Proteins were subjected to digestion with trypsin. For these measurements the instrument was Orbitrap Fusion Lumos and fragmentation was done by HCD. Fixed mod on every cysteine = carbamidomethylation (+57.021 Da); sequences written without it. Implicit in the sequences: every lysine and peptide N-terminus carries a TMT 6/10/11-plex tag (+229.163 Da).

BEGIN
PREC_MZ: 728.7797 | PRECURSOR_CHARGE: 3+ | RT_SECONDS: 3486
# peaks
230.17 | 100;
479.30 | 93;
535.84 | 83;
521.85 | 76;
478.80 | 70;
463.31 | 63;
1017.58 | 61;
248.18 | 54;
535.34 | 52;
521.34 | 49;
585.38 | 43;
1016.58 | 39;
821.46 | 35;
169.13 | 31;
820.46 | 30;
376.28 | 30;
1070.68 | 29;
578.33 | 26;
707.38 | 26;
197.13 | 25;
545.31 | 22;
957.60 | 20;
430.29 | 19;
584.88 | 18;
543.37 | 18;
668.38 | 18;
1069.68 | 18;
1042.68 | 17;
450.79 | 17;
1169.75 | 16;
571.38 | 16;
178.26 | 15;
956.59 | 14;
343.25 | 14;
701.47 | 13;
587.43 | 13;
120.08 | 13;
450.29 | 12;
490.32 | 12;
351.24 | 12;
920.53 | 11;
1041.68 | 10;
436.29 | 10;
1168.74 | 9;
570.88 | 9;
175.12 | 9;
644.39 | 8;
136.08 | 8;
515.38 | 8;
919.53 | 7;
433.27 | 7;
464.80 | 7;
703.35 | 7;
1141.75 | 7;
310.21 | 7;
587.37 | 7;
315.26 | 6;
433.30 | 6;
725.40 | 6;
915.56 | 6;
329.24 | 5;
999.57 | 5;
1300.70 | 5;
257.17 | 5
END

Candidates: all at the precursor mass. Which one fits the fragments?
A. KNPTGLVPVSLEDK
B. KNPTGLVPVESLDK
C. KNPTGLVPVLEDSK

C (KNPTGLVPVLEDSK). Matching the b and y ions to the spectrum gives 14 for A, 14 for B and 17 for C.

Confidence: confident, 99%
Labelled peaks: tag ion = 230.17, int. LVP = 310.21, b2 2+ = 351.24, y1 = 376.28, b4 2+ = 450.29, y2 = 463.31, b5 2+ = 478.80, b6 2+ = 535.34, y3 = 578.33, b7 2+ = 584.88, b1 = 587.43, b2 = 701.47, y4 = 707.38, y5 = 820.46, y6 = 919.53, b5 = 956.59, y7 = 1016.58, a6 = 1041.68, b6 = 1069.68, b7 = 1168.74